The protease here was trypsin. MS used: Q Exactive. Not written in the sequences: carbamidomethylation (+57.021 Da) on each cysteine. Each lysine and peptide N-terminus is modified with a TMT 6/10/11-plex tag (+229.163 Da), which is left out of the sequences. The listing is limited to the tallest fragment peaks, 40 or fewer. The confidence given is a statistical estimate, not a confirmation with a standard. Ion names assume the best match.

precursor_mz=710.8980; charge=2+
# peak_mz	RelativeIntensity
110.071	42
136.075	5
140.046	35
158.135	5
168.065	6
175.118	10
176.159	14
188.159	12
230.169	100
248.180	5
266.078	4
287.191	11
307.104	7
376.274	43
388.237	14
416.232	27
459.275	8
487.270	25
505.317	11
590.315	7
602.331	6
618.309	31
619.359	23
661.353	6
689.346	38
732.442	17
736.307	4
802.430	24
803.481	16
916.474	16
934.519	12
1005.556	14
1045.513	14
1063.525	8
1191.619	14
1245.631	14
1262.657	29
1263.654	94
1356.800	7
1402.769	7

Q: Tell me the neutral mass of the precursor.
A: 1419.781 Da; that is (m/z − 1.00728) times 2.

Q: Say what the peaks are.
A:
ion	m/z
y1 +K	376.274
y2 +E	505.317
y3 +N	619.359
y4 +L	732.442
y5 +A	803.481
y6 +M	934.519
y7 +A	1005.556
b1 +G	287.191
b2 +E	416.232
b3 +A	487.270
b4 +M	618.309
b5 +A	689.346
b6 +L	802.430
b7 +N	916.474
b8 +E	1045.513
y3-NH3	602.331
a2	388.237
a3	459.275
a4	590.315
a5	661.353
cleaved tag	230.169

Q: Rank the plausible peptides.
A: GEAMALNEK (prob. 99%)